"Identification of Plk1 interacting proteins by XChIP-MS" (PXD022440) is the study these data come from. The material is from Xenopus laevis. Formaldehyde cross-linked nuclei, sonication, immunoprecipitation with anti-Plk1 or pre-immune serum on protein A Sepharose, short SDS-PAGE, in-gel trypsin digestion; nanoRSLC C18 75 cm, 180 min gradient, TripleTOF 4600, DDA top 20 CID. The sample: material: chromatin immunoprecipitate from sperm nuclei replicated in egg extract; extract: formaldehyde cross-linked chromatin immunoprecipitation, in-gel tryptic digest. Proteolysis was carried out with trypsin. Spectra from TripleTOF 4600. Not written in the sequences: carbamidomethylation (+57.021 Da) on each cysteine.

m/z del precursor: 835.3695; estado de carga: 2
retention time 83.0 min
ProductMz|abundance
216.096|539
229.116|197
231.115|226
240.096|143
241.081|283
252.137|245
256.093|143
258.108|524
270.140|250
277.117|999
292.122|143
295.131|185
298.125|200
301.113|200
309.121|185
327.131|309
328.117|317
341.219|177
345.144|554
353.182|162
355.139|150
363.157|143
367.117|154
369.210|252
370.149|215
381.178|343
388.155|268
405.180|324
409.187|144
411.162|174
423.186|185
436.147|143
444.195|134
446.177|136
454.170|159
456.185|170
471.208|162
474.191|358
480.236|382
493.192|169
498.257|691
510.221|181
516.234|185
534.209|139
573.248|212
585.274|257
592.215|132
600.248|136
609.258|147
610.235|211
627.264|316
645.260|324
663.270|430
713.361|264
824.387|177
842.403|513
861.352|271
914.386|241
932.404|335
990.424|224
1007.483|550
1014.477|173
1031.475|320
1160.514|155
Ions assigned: [(277.117, "y(2)-H2O"), (498.257, "PTAVE internal"), (345.144, "SQE internal"), (1007.483, "y(9)"), (663.270, "b(7)"), (932.404, "b(10)"), (405.180, "y(3)-H2O"), (645.260, "b(7)-H2O"), (1031.475, "b(11)"), (327.131, "SQE-H2O internal"), (861.352, "b(9)"), (388.155, "b(5)-H2O"), (914.386, "b(10)-H2O"), (990.424, "y(9)-NH3"), (301.113, "b(4)-H2O"), (423.186, "y(3)"), (295.131, "y(2)"), (510.221, "y(4)"), (493.192, "y(4)-NH3"), (1160.514, "b(12)"), (534.209, "b(6)")]
Peptide: GSSSSQEPTAVESQEF
Reliability: 99%
Modifications: none
Error: +7.8 ppm